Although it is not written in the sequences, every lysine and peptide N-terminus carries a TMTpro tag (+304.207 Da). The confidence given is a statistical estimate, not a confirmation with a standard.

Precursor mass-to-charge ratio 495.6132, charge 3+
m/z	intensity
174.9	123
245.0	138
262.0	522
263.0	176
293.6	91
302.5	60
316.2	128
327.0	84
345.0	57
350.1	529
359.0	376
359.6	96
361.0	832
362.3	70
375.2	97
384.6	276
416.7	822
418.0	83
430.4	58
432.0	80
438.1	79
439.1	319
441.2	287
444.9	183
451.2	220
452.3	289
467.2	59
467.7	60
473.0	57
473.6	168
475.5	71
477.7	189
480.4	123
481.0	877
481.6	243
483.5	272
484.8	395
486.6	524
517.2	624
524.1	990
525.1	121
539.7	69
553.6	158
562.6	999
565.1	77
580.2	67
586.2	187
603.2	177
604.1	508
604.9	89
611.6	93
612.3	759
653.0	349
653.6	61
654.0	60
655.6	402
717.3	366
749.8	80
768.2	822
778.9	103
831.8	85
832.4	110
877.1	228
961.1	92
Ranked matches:
1. LVSLDEYVSR | 0.99
Modified residues: only the fixed ones | Calculated mass: 1483.8207 Da | Precursor mass error: -2.0 ppm | Intensity explained: 66% | Observed mass: 1483.818 Da | Stretches of unproven order: none
Labelled peaks: 174.9 = y1, 262.0 = y2, 361.0 = y3, 524.1 = y4, 653.0 = y5, 327.0 = y5 2+, 768.2 = y6, 384.6 = y6 2+, 441.2 = y7 2+, 484.8 = y8 2+, 418.0 = b1, 517.2 = b2, 604.1 = b3, 717.3 = b4, 832.4 = b5, 416.7 = b5 2+, 481.0 = b6 2+, 562.6 = b7 2+, 612.3 = b8 2+, 655.6 = b9 2+, 432.0 = y7-H2O 2+, 475.5 = y8-H2O 2+, 586.2 = b3-H2O, 553.6 = b7-H2O 2+, 603.2 = b8-H2O 2+, 525.1 = y4 isotope

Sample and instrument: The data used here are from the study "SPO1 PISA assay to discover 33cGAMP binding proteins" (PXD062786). Sample species: Bacillus phage SPO1. Protein cleavage by trypsin. MS instrument: Orbitrap Eclipse | fragmentation: CID. Fragment tolerance: 0.5 m/z.